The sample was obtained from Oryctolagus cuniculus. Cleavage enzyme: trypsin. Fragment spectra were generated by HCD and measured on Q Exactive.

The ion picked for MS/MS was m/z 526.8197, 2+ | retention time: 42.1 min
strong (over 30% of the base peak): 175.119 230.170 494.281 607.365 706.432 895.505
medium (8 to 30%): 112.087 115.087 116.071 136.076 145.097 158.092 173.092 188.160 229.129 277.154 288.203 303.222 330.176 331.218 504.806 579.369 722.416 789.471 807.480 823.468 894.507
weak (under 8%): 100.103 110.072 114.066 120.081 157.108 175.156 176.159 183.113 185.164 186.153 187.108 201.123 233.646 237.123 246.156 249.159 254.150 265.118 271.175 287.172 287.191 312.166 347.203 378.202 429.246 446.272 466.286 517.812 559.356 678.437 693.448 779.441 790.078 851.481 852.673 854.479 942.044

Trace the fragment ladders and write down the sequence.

The precursor has m/z 526.8197 and charge 2+, which gives a neutral mass of 1051.625 Da.

y-ion ladder, read starting at the C-terminus, from H2O plus a proton (19.018):
y1 175.119: +156.101 = R
y2 246.156: +71.037 = A
y3 347.203: +101.047 = T
y4 446.272: +99.069 = V
y5 559.356: +113.084 = L/I
y6 722.416: +163.060 = Y
MH+ exceeds the last y ion by 330.22, corresponding to T with the terminal +229.16

Reading the b ions from the N-terminus, with a proton (1.007) as the start:
b1 331.218: +330.211 = T with the terminal +229.16
b2 494.281: +163.063 = Y
b3 607.365: +113.084 = L/I
b4 706.432: +99.067 = V
b5 807.480: +101.048 = T
Interval from the last b ion to the full peptide (MH+ less H2O): 227.14 = a mass that would fit A + R, or L/I + N, or Q + V

It matches [TMT6plex]-TYLVTAR, which is 1051.623 Da by calculation. The steps do not tell L from I, so the letters chosen there are not shown by the ladders.

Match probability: 0.99
Marked peaks: {"imm(R-NH3)": 112.087, "imm(Y)": 136.076, "int(TA-CO)": 145.097, "y1-H2O": 157.108, "y1-NH3": 158.092, "int(TA)": 173.092, "y1": 175.119, "int(VT-H2O)": 183.113, "int(VT)": 201.123, "y2-NH3": 229.129, "cleaved tag": 230.170, "y2": 246.156, "int(YL-CO)": 249.159, "y5-H2O(2+)": 271.175, "int(YL)": 277.154, "a1": 303.222, "y3-NH3": 330.176, "b1": 331.218, "y3": 347.203, "y4-NH3": 429.246, "y4": 446.272, "a2": 466.286, "b2": 494.281, "parent-H2O(2+)": 517.812, "y5": 559.356, "a3": 579.369, "b3": 607.365, "a4": 678.437, "b4": 706.432, "y6": 722.416, "b5-H2O": 789.471, "b5": 807.480}